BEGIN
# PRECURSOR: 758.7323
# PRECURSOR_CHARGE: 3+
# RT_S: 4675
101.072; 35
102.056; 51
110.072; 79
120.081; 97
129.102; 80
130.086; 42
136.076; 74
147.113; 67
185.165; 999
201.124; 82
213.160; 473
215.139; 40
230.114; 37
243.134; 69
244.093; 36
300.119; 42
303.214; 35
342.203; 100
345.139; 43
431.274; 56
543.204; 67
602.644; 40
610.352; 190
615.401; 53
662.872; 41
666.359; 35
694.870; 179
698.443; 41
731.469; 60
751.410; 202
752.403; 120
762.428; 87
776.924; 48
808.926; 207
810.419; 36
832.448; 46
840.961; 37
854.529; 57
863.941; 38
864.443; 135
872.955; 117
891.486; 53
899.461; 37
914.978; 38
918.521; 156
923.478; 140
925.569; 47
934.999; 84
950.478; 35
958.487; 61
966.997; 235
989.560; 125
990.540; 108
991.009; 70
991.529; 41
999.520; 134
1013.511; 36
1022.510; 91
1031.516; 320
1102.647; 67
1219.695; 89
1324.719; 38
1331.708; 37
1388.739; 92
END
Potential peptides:
* VIESTQDLGNDLAGVM[Oxidation]ALQRK, secure, 99%
Modified residues: oxidation on M16
Molecular formula: C95H164N28O34S
Monoisotopic mass: 2273.1685 Da
Precursor mass error: +2.9 ppm
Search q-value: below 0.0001
Species: Mus musculus
Precursor neutral mass: 2273.175 Da
Fragment matches: 101.072 = Q immonium; 102.056 = E immonium; 129.102 = y1-H2O; 130.086 = y1-NH3; 147.113 = y1; 185.165 = a2; 213.160 = b2; 215.139 = internal IE-CO; 230.114 = internal TQ; 243.134 = internal IE; 244.093 = internal QD; 303.214 = y2; 342.203 = b3; 345.139 = internal TQD; 431.274 = y3; 662.872 = y13-CH4SO++; 666.359 = y12++; 694.870 = y13++; 751.410 = y14++; 762.428 = y6; 776.924 = y15-CH4SO++; 808.926 = y15++; 840.961 = y16-CH4SO++; 863.941 = y16-H2O++; 864.443 = y16-NH3++; 872.955 = y16++; 891.486 = y17-CH4SO++; 918.521 = y8; 923.478 = y17++; 934.999 = y18-CH4SO++; 958.487 = y18-NH3++; 966.997 = y18++; 989.560 = y9; 999.520 = y19-CH4SO++; 1022.510 = y19-H2O++; 1031.516 = y19++; 1102.647 = y10; 1331.708 = y12; 1388.739 = y13

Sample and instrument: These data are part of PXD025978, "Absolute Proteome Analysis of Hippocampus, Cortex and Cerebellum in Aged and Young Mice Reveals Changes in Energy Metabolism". Species: Mus musculus. Conditions of this sample: strain: C57BL/10J; extract: SDS lysate, MED FASP LysC and trypsin digest. Protease for the digest: trypsin. Spectra from Q Exactive HF, fragmentation method HCD.